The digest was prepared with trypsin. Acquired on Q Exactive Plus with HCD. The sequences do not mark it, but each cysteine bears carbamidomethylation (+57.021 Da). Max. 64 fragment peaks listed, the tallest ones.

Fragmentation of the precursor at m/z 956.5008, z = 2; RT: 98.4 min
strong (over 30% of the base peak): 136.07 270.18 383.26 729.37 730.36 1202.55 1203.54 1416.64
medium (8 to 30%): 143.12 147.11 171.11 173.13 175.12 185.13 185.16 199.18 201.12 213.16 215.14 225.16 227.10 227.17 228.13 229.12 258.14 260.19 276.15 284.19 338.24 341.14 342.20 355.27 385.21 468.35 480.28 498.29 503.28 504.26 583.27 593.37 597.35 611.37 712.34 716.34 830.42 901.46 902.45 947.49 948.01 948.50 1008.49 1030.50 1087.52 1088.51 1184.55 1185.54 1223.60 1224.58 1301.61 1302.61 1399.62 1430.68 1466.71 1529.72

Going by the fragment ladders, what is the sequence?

Given a precursor m/z of 956.5008 and a charge of 2+, the neutral mass equals 1910.987 Da.

With water plus a proton (19.018) as the starting point, the y ladder from the C-terminus reads:
y1 147.11: +128.09 = K
y2 276.15: +129.04 = E
y4 503.28: +227.13 = a gap that fits A + R, or L/I + N, or Q + V (order open)
y6 729.37: +226.09 = a gap that fits E + P (order open)
y7 830.42: +101.05 = T
y8 901.46: +71.04 = A
y9 1030.50: +129.04 = E
y10 1087.52: +57.02 = G
y11 1202.55: +115.03 = a mass that would fit D
y12 1301.61: +99.06 = V
y13 1416.64: +115.03 = a mass that would fit D
y14 1529.72: +113.08 = L/I
Beyond the last y ion, up to the whole peptide (MH+): 382.27 = a gap, not read here

The b series goes from the N-terminus, and its starting value is a proton (1.007):
b2 171.11: +170.10 = a gap that fits A + V, or G + L/I (order open)
b3 270.18: +99.07 = V
b4 383.26: +113.08 = L/I
b6 611.37: +228.11 = a gap that fits D + L/I, or E + V, or M + P (order open)

Putting the steps together: <gap 170.10>VLL<gap 115.03>V<gap 115.03>GEAT<gap 226.09><gap 227.13>EK. This is not a full sequence. I and L are not distinguished.

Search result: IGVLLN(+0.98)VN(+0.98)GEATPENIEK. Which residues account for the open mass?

- IG: calculated 170.106, observed 170.10
- N(+0.98): calculated 115.027, observed 115.03
- N(+0.98): calculated 115.027, observed 115.03
- PE: calculated 226.095, observed 226.09
- NI: calculated 227.127, observed 227.13
The whole peptide comes to 1910.984 Da, against 1910.987 measured.

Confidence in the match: 99%
Fragment matches:
143.12  a2
147.11  y1
171.11  b2
185.16  internal VL-CO
199.18  internal LL-CO
201.12  internal LN(+0.98)-CO
213.16  internal VL
227.10  internal PE
227.17  internal LL
228.13  internal NI
229.12  internal LN(+0.98)
258.14  y2-H2O
270.18  b3
276.15  y2
341.14  internal PEN
342.20  internal LLN(+0.98)
355.27  a4
383.26  b4
503.28  y4
583.27  internal PENIE
593.37  b6-H2O
611.37  b6
712.34  y6-NH3
729.37  y6
830.42  y7
901.46  y8
947.49  precursor-H2O^2
1030.50  y9
1087.52  y10
1202.55  y11
1203.54  y11 isotope
1301.61  y12
1302.61  y12 isotope
1399.62  y13-NH3
1416.64  y13
1529.72  y14